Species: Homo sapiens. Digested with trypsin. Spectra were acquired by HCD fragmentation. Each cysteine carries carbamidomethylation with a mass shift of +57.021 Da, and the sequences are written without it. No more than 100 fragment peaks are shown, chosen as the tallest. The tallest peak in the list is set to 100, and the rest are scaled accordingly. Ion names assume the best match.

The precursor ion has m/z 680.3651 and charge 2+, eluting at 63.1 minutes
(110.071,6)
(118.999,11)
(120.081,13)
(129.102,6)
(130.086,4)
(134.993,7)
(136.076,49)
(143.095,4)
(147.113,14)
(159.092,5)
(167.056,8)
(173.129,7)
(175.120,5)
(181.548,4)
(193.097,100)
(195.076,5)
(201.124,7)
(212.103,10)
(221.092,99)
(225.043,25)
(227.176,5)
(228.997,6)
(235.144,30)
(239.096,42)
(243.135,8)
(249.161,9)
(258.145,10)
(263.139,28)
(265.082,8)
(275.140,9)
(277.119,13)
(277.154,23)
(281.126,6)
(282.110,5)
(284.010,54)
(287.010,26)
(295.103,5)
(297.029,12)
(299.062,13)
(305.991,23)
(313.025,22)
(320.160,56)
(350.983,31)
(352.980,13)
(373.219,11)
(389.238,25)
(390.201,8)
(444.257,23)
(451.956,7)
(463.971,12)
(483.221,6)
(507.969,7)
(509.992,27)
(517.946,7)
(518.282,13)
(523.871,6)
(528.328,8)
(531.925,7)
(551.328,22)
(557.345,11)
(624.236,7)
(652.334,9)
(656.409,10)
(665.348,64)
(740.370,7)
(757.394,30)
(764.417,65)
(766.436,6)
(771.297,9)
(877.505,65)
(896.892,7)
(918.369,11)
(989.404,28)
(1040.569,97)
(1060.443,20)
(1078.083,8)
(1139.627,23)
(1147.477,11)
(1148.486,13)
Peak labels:
120.081 immonium F
129.102 y1-H2O
130.086 y1-NH3
136.076 immonium Y
147.113 y1
193.097 a2
221.092 b2
235.144 YV-CO internal
243.135 EL internal
249.161 YL-CO internal
258.145 y2-H2O
263.139 YV internal
277.119 FE internal
277.154 YL internal
320.160 b3
389.238 y3
390.201 FEL internal
483.221 b4
518.282 y4
665.348 y5
764.417 y6
877.505 y7
1040.569 y8
1139.627 y9
Leading candidate: GYVYLVFELEK (firm)
Formula: C67H98N12O18; Theoretical neutral mass: 1358.7122 Da; Error: +2.5 ppm; Intensity explained: 54%; Cleavages seen: 8 of 10; Residues whose order the peaks leave open: G1-Y2, L9-E10